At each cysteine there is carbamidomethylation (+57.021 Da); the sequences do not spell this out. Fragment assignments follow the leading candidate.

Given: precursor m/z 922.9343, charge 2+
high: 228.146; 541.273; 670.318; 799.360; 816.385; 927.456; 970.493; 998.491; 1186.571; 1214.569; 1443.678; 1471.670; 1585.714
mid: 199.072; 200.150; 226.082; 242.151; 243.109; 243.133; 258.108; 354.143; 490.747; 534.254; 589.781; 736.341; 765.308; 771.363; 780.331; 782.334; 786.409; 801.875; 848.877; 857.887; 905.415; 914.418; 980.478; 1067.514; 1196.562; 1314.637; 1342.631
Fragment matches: 228.146 = b2; 541.273 = b5; 670.318 = b6; 799.360 = b7; 927.456 = b8; 998.491 = b9; 1214.569 = b11; 1342.631 = b12; 1471.670 = b13; 736.341 = b13^2; 1585.714 = b14; 242.151 = y2-18; 243.133 = y2-17; 782.334 = b7-17; 980.478 = b9-18; 490.747 = b9-18^2; 1067.514 = b10-18; 1196.562 = b11-18; 848.877 = b15-17^2; 200.150 = a2; 771.363 = a7; 970.493 = a9; 1186.571 = a11; 1314.637 = a12; 1443.678 = a13; 914.418 = parent-17^2; 243.109 = int. NQ; 258.108 = int. EQ
Top hit: RAPTDEEKASEQENQL, very strong
Modified residues: none
Error: -0.4 ppm
Explained intensity: 80%
Taxon: Caenorhabditis elegans
Precursor neutral mass: 1843.854 Da
Specificity: one end was not made by the enzyme
Residues the ladder does not order: R1-A2, P3-D5, S10-E11, Q15-L16

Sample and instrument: The sample is from Caenorhabditis elegans. The sample: strain: syp-4::ha(ie29); gfp::cosa-1(meIs8); genotype: HA-tagged SYP-4, GFP-tagged COSA-1; material: meiotic nuclei from germline; time: young adult (48 hours after L1); medium: peptone-enriched nematode growth medium with E. coli OP50; treatment: bait: anti-HA antibody (SYP-4::HA); extract: anti-HA immunoprecipitation, in-gel digestion. Enzyme used for proteolysis: chymotrypsin.